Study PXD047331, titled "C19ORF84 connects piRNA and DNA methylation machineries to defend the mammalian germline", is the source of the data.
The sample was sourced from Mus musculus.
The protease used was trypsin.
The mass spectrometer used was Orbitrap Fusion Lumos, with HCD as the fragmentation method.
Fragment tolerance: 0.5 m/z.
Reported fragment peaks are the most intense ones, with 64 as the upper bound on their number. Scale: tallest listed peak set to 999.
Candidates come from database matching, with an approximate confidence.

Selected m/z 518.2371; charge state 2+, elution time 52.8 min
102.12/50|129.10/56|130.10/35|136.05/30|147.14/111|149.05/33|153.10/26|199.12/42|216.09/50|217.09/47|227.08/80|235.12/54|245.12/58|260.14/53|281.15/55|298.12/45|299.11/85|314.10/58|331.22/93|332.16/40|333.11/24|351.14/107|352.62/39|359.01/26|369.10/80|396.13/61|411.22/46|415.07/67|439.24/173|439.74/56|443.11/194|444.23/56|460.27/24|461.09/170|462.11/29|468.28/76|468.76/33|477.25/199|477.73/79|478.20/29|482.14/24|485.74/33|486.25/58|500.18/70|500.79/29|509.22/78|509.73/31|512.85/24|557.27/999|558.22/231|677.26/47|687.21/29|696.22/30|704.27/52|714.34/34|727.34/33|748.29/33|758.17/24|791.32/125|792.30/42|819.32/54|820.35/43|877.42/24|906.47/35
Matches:
  EDSM[+15.9949]PEALK, 99%
Theoretical neutral mass: 1034.4590 Da; Backbone bonds with an ion: 8 of 8; Observed mass: 1034.460 Da; Order not shown by the fragments: none
Fragment assignments: 147.14: y1 | 260.14: y2 | 331.22: y3 | 460.27: y4 | 557.27: y5 | 704.27: y6 | 791.32: y7 | 906.47: y8 | 245.12: b2 | 129.10: y1-H2O | 227.08: b2-H2O | 461.09: b4-H2O | 687.21: b6-H2O | 758.17: b7-H2O | 102.12: a1 | 677.26: a6 | 748.29: a7 | 462.11: b4-H2O M+1 | 792.30: y7 M+1